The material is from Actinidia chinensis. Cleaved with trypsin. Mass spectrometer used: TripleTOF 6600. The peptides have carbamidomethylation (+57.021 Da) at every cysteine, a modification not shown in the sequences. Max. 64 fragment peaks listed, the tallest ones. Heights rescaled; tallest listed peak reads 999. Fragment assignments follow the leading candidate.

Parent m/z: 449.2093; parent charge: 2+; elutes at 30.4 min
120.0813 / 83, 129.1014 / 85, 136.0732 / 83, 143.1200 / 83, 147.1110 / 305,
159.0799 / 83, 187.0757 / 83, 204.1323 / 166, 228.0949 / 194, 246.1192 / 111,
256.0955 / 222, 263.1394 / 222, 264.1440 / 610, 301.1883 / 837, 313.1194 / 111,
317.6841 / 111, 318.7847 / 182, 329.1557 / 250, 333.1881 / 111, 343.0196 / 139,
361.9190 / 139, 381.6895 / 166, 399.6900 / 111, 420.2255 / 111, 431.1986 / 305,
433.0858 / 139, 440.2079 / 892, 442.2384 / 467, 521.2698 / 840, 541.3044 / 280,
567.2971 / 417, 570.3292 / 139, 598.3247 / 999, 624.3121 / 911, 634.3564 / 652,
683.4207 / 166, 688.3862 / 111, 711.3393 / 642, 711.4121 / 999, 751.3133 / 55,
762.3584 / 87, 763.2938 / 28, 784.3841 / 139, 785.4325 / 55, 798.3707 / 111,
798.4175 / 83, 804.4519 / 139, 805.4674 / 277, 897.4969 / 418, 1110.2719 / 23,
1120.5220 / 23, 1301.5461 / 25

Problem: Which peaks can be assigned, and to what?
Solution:
mz,ion
624.3121,y5+
440.2079,precursor-H2O++
711.3393,y6+
567.2971,y4+
147.1110,y1+
256.0955,b3-H2O+
313.1194,b4-H2O+
333.1881,y2+
399.6900,y7++
420.2255,y3+
798.3707,y7+
129.1014,y1-H2O+
120.0813,immonium F
751.3133,b7+

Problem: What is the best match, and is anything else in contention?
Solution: [Acetyl]-GSSGFSWK, probability 99%

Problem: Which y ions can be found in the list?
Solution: y1, y2, y3, y4, y5, y6 and y7.